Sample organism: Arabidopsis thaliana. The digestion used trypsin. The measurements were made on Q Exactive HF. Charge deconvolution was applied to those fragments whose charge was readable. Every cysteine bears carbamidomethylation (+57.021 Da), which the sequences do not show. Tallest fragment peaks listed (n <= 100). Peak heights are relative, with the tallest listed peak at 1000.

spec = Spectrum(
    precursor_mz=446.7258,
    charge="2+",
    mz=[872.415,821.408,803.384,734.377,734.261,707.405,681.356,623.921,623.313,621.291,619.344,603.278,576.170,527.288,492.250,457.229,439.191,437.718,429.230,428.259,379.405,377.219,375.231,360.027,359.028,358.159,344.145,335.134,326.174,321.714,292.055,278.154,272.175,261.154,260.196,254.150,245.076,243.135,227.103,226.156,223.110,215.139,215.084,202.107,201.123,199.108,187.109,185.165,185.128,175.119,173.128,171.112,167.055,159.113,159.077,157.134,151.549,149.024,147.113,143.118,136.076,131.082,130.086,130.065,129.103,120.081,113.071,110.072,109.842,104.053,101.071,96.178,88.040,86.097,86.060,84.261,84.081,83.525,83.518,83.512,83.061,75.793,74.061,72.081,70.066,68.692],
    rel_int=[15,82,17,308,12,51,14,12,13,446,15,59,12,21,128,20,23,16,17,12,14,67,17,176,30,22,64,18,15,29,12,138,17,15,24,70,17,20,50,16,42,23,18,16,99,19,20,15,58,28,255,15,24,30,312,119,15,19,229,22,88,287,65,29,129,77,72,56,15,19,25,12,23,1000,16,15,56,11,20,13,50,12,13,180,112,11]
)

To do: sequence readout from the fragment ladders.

Precursor record: m/z 446.7258 | charge 2+ | neutral mass 891.437 Da.

Reading the y ions from the C-terminus, with water plus a proton (19.018) as the start:
y1 147.113: +128.095 = K
y2 278.154: +131.041 = M
y3 377.219: +99.065 = V
y4 492.250: +115.031 = D
y5 621.291: +129.041 = E
y6 734.377: +113.086 = L/I
y7 821.408: +87.031 = S
Mass difference, last y ion to MH+: 71.04 = A

The peptide that matches is ASIEDVMK, with a calculated mass of 891.437 Da. The mass differences alone cannot distinguish L from I.

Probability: 0.99
Ions assigned: 147.113 -> y1, 278.154 -> y2, 377.219 -> y3, 492.250 -> y4, 621.291 -> y5, 734.377 -> y6, 821.408 -> y7, 159.077 -> b2, 129.103 -> y1-H2O, 130.086 -> y1-NH3, 603.278 -> y5-H2O, 254.150 -> b3-H2O, 131.082 -> a2, 437.718 -> parent-H2O(2+), 173.128 -> internal SI-CO, 201.123 -> internal SI, 215.139 -> internal IE-CO, 243.135 -> internal IE, 245.076 -> internal ED, 344.145 -> internal EDV, 358.159 -> internal IED, 457.229 -> internal IEDV, 72.081 -> imm. V, 84.081 -> imm. K-NH3, 86.097 -> imm. L/I, 88.040 -> imm. D, 104.053 -> imm. M